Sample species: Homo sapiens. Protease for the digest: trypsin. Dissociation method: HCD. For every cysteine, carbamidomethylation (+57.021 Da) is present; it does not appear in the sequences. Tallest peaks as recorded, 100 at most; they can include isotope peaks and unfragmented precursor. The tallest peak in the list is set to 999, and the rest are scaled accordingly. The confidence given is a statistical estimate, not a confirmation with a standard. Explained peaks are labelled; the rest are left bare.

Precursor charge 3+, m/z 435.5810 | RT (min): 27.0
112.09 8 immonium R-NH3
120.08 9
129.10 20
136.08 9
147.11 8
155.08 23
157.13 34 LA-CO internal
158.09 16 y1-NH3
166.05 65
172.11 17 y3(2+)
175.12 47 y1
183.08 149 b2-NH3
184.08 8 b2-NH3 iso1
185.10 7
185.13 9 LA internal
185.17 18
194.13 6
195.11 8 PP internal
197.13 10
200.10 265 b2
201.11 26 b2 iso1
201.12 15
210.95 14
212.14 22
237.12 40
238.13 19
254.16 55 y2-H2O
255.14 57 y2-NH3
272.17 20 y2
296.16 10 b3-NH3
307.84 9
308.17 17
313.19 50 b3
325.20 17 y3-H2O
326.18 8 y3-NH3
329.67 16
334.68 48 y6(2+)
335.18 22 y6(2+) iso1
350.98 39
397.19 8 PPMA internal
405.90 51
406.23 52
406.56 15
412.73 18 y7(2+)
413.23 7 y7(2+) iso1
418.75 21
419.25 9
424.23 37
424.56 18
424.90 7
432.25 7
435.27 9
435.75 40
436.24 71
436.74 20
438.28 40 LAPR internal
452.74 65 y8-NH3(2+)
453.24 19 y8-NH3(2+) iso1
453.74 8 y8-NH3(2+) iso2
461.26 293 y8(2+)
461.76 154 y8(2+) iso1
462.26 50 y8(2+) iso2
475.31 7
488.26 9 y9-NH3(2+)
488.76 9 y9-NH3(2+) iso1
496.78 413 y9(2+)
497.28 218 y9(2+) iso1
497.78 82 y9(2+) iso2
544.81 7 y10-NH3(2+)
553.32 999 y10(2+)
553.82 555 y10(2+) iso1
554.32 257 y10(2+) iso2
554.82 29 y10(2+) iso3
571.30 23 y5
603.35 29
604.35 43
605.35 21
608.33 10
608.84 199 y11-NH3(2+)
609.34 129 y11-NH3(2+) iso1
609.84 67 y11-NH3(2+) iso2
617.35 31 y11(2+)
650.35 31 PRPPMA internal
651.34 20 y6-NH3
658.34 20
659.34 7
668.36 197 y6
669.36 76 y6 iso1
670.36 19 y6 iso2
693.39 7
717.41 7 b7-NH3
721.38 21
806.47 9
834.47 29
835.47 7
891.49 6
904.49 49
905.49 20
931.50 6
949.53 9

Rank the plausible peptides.
#1 AQLAPRPPMAPR	99%

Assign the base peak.
The signal at m/z 553.32 is annotated y10(2+): the last 10 residues (LAPRPPMAPR), charge 2+.

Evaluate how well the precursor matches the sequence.
The mass error is +2.2 ppm, as the calculated m/z is 435.5800.

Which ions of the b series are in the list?
b2 and b3.